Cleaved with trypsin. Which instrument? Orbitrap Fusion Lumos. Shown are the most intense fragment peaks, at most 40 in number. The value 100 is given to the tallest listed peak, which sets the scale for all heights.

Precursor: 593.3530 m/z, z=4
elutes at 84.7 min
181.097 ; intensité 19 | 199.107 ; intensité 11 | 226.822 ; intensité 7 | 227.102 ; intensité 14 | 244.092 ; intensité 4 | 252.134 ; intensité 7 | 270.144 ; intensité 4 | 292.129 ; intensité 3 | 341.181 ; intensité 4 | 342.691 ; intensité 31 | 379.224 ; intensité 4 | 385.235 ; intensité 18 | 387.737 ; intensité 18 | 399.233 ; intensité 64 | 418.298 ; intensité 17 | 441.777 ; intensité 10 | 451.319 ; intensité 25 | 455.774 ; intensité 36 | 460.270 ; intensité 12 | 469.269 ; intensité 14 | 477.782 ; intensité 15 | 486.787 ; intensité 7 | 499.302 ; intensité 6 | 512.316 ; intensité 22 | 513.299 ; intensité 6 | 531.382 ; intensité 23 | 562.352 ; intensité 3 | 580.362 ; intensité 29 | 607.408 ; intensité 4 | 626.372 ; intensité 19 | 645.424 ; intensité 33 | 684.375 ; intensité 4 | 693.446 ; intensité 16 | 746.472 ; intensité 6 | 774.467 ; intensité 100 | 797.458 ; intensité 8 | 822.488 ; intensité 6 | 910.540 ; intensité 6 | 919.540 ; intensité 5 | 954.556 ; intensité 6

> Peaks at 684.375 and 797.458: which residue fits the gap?
A gap of 113.083 fits leucine or isoleucine (L/I), residue mass 113.084.

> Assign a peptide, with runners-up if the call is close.
[TMTpro]-HGANLILLDISPEIEK[TMTpro], almost certain, 99%

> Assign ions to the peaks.
PE-CO internal	199.11
PE internal	227.10
b_4 2+	342.69
b_5 2+	399.23
y_1	451.32
b_6 2+	455.77
y_5 2+	460.27
b_7 2+	512.32
y_2-H2O	562.35
y_2	580.36
b_9 2+	626.37
b_4	684.38
y_3	693.45
b_5	797.46
y_4	822.49
b_6	910.54
y_5	919.54

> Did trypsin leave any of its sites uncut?
There are none.